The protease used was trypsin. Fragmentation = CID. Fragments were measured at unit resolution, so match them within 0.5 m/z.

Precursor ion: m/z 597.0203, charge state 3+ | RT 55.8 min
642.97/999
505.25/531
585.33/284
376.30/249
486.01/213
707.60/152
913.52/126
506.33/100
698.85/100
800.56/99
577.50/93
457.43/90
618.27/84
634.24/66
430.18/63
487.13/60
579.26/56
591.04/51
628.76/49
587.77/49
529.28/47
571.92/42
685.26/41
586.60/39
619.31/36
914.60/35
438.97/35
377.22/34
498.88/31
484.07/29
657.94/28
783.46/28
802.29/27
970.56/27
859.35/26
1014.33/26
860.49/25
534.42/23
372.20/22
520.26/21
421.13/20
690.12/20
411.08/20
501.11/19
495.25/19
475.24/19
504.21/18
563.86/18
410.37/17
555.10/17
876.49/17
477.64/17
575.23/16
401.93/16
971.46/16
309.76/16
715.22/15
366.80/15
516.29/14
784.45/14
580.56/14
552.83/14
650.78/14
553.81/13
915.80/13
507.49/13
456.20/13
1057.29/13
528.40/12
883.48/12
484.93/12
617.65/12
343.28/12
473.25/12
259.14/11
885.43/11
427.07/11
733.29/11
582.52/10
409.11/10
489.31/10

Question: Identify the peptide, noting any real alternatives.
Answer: (tmt)-LQTLDIGSNLEK(tmt)
Probability correct: 99%

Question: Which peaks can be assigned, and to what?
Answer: y1 376.30 | y1 M+1 377.22 | y6++ 438.97 | b6++ 457.43 | b7++ 486.01 | y2 505.25 | y2 M+1 506.33 | b8-H2O++ 520.26 | b8++ 529.28 | b9-H2O++ 577.50 | y3 618.27 | y3 M+1 619.31 | b10++ 642.97 | b4 685.26 | b11-H2O++ or b11-NH3++ 698.85 | b11++ 707.60 | b5-NH3 783.46 | b5-NH3 M+1 784.45 | b5 800.56 | b6 913.52 | b6 M+1 914.60 | b7 970.56 | b7 M+1 971.46

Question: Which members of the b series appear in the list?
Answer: b4, b5, b6, b7, b8, b10 and b11.